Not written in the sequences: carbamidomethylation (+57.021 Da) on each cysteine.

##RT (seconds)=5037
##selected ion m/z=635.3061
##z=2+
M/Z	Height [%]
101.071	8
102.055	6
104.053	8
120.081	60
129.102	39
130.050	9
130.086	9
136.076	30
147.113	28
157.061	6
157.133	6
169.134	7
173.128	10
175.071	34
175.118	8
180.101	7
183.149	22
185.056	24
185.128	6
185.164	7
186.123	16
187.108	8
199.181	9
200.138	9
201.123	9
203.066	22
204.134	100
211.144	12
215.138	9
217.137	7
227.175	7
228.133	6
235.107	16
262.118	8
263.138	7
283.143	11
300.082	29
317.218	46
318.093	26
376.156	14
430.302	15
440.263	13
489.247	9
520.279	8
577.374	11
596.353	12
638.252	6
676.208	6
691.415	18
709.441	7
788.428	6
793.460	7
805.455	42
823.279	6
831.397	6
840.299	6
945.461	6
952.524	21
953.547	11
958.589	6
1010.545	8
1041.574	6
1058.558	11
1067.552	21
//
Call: DSDFNNFIIGK
Confidence in the match: 99%
PTMs: none
Calculated monoisotopic mass: 1268.6037 Da
Explained intensity: 62%
Bonds covered: 9 of 10
Residues the ladder does not order: D1-S2
Peak annotations:
| m/z | ion |
|---|---|
| 120.081 | imm F |
| 129.102 | y1-18 |
| 130.086 | y1-17 |
| 147.113 | y1 |
| 175.071 | a2 |
| 185.056 | b2-18 |
| 186.123 | y2-18 |
| 187.108 | y2-17 |
| 199.181 | internal-II-28 |
| 203.066 | b2 |
| 204.134 | y2 |
| 227.175 | internal-II |
| 262.118 | internal-FN |
| 300.082 | b3-18 |
| 317.218 | y3 |
| 318.093 | b3 |
| 430.302 | y4 |
| 489.247 | internal-NNFI |
| 577.374 | y5 |
| 691.415 | y6 |
| 788.428 | y7-17 |
| 805.455 | y7 |
| 952.524 | y8 |
| 1067.552 | y9 |

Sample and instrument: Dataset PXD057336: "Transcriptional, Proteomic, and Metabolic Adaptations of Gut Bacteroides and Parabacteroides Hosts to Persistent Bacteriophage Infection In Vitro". Cleaved with trypsin. Which instrument and fragmentation? Orbitrap Exploris 480 and HCD.